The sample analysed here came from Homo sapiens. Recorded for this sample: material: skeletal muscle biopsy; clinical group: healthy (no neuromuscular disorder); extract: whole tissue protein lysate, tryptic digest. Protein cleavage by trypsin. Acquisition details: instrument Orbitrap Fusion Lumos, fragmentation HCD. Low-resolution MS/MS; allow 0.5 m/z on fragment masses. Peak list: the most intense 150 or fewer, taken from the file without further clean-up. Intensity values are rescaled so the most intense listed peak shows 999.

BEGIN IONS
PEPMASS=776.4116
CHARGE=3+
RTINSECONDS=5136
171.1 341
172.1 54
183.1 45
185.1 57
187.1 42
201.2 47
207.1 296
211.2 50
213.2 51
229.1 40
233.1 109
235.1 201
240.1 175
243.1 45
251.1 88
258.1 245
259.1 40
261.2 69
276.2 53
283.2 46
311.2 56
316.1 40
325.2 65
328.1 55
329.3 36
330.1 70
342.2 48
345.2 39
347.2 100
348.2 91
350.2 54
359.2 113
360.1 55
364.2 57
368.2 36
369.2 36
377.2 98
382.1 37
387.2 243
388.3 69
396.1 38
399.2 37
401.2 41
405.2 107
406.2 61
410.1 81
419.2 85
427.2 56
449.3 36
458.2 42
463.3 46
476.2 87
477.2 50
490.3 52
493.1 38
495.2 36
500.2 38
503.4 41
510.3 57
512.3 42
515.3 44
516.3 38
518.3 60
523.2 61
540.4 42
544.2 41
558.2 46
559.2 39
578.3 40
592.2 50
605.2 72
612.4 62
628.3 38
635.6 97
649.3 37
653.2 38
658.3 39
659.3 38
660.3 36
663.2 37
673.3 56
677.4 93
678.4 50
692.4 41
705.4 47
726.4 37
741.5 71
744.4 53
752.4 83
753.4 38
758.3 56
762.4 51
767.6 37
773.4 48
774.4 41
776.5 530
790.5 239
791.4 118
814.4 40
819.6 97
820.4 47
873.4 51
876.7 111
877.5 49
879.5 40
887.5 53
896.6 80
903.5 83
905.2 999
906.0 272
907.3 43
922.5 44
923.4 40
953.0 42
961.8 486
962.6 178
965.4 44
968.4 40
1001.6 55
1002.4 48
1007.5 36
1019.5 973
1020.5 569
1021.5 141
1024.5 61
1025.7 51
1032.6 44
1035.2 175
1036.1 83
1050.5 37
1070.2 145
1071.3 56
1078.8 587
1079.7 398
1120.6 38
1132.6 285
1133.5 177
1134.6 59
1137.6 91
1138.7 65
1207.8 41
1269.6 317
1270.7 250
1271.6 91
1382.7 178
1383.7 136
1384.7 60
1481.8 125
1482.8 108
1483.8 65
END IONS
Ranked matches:
1) AVSFIGN(deam)GVVIHLPGLFEEAEK (very likely, 90%)
Monoisotopic mass: 2326.2209 Da; Intensity explained: 49%; Backbone bonds with an ion: 17 of 21; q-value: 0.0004; Species: Homo sapiens; Measured neutral mass: 2326.213 Da; Stretches of unproven order: A1-V2, G8-V9, G15-L16, E21-K22
Peak assignments: 171.1 b2 | 240.1 b3-H2O | 258.1 b3 | 276.2 y2 | 330.1 y3-NH3 | 347.2 y3 | 387.2 b4-H2O | 388.3 b4-H2O iso1 | 405.2 b4 | 458.2 y4-H2O | 476.2 y4 | 500.2 b5-H2O | 518.3 b5 | 605.2 y5 | 635.6 y11(2+) | 673.3 b7-NH3 | 752.4 y6 | 753.4 y6 iso1 | 819.6 y15(2+) | 876.7 y16(2+) | 896.6 y17-H2O(2+) | 905.2 y17(2+) | 922.5 y8 | 961.8 y18(2+) | 1019.5 y9 | 1020.5 y9 iso1 | 1070.2 y20-H2O(2+) | 1078.8 y20(2+) | 1132.6 y10 | 1133.5 y10 iso1 | 1269.6 y11 | 1270.7 y11 iso1 | 1382.7 y12 | 1383.7 y12 iso1 | 1481.8 y13 | 1482.8 y13 iso1